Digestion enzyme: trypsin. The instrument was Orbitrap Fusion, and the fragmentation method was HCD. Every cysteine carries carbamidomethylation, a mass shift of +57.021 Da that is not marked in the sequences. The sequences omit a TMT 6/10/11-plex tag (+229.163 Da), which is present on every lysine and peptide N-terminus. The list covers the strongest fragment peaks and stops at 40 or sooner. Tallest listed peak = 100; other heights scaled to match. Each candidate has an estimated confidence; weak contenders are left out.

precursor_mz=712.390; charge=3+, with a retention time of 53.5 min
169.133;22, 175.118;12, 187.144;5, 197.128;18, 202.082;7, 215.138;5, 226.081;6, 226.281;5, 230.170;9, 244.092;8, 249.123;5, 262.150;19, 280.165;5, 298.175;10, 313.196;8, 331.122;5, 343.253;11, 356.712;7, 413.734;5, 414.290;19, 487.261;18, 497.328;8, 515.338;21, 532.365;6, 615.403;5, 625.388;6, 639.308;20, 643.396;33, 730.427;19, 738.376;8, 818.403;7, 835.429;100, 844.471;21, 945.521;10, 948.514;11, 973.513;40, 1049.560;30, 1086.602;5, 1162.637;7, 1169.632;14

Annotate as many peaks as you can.
835.429 is y7, 973.513 is b7, 643.396 is b4, 1049.560 is y9, 169.133 is internal PV-CO, 844.471 is b6, 515.338 is b3, 639.308 is y5, 730.427 is b5, 414.290 is b2, 262.150 is y2, 197.128 is internal PV, 1169.632 is b9-H2O, 175.118 is y1, 343.253 is b1, 948.514 is y8, 945.521 is a7, 298.175 is internal PVT, 230.170 is tag ion, 497.328 is b3-H2O, 244.092 is internal NE, 738.376 is y6, 818.403 is y7-NH3, 202.082 is internal SN, 1162.637 is y10, 625.388 is b4-H2O, 226.081 is internal NE-H2O, 187.144 is internal IT-CO, 615.403 is a4, 1086.602 is b8, 249.123 is internal TF, 331.122 is internal SNE, 280.165 is internal PVT-H2O, 215.138 is internal IT

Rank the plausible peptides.
LATQSNEITIPVTFESR
Confidence: 99%

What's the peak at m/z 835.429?
At m/z 835.429: y7, corresponding to the last 7 residues (PVTFESR), charge 1+.